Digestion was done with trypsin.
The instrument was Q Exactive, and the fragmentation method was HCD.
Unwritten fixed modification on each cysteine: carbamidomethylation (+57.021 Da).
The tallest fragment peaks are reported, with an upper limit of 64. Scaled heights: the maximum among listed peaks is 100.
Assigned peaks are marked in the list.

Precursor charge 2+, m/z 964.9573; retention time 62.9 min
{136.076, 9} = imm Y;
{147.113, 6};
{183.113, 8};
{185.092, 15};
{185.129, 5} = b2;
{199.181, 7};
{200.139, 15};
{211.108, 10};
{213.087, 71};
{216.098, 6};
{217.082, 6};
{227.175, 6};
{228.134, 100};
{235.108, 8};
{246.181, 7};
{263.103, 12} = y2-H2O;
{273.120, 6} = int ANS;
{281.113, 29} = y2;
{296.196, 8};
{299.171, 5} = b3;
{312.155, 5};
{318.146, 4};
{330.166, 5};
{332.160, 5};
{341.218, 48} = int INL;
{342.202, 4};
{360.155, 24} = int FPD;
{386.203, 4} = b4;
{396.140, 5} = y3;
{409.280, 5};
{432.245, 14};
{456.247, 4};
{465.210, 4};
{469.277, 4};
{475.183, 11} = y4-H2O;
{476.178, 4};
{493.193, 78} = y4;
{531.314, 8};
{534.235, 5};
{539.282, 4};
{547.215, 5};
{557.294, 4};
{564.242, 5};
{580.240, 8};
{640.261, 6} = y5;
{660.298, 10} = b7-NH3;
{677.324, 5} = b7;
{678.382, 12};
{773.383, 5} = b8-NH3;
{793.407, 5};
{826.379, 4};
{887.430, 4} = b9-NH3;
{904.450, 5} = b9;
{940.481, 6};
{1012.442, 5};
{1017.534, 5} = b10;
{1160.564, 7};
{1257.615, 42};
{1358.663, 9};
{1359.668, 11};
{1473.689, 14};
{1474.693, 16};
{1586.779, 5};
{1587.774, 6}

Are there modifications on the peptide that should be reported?
No, none.

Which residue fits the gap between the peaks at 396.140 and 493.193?
The difference is 97.053, which corresponds to proline (P), residue mass 97.053.

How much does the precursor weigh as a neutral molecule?
The m/z less the proton mass (1.00728), all multiplied by 2, is 1927.900 Da.

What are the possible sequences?
1. IANSYGAINLSQGFPDFD | near certain

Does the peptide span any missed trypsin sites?
Missed cleavages: none.

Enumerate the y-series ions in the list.
y2, y3, y4 and y5.

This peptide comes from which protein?
Aminotransferase (Cthe_2793, A3DJ63, Acetivibrio thermocellus), residues 22 to 39.